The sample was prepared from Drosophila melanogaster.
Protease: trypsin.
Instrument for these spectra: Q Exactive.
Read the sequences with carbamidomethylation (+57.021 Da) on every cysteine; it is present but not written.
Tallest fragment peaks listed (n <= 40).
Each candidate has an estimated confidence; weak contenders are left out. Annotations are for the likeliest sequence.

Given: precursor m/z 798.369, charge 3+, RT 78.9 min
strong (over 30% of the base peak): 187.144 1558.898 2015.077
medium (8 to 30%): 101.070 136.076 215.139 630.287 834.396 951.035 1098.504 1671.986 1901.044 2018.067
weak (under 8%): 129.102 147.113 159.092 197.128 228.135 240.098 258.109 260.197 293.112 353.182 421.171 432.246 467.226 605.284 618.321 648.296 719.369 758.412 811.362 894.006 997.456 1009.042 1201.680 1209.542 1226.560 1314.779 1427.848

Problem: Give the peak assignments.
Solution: 147.113 = y1 +K; 260.197 = y2 +I; 432.246 = y4 +GD; 618.321 = y5 +W; 719.369 = y6 +T; 834.396 = y7 +D; 997.456 = y8 +Y; 1098.504 = y9 +T; 1226.560 = y10 +Q; 648.296 = b5; 811.362 = b6 +Y; 129.102 = y1-H2O; 1209.542 = y10-NH3; 353.182 = b3-H2O; 467.226 = b4-H2O; 630.287 = b5-H2O; 215.139 = a2; 421.171 = internal-YEQ; 101.070 = imm. Q; 136.076 = imm. Y; 159.092 = imm. W

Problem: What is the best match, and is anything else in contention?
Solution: ELQNYYEQVQTYDTWGDIK [firm]